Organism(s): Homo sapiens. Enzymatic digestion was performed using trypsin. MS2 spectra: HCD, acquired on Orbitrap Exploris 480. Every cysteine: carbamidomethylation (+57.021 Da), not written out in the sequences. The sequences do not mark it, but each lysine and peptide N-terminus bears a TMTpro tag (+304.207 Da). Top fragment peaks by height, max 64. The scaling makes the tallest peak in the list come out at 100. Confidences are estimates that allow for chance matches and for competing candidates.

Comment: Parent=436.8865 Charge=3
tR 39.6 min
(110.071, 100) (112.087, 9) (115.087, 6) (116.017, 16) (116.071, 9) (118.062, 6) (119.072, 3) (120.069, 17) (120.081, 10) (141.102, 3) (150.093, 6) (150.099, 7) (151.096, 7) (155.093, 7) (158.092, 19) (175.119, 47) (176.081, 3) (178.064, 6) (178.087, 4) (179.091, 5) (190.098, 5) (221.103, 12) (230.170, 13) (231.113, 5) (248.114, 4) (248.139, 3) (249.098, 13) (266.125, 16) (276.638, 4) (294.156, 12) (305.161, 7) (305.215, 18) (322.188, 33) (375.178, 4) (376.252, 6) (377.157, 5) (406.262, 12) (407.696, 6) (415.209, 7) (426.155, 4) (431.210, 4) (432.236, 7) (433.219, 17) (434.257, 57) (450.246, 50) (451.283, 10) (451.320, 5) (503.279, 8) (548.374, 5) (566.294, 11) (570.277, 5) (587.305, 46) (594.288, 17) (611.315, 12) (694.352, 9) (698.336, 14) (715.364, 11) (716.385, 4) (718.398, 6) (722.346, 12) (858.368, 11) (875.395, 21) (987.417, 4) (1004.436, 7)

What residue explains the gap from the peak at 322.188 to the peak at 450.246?
The gap is 128.058, which matches glutamine (Q), residue mass 128.059.

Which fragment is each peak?
imm. H at 110.071 | b1 at 434.257 | y3 at 450.246 | y1 at 175.119 | y4 at 587.305 | y2 at 322.188 | y6 at 875.395 | y1-NH3 at 158.092 | intact tag at 305.215 | b2 at 594.288 | y3-NH3 at 433.219 | internal QH at 266.125 | y5-NH3 at 698.336 | a1 at 406.262 | y4 2+ at 294.156 | b3 at 722.346 | a2 at 566.294 | y5 at 715.364 | y6-NH3 at 858.368 | imm. F at 120.081 | a3 at 694.352 | imm. R-NH3 at 112.087 | y3-H2O at 432.236 | y2-NH3 at 305.161 | y4-NH3 at 570.277 | prec-NH3 3+ at 431.210 | internal CQH at 426.155

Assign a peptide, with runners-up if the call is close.
ECQHQFR - 99%

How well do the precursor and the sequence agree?
The error is +0.9 ppm, given a calculated m/z of 436.8861.

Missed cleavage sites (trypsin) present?
No, none.

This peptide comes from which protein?
Protein Wnt-2 (WNT2, P09544), residues 75 to 81; the same sequence is also encoded elsewhere (other genes: 5).

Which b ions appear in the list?
b1, b2 and b3.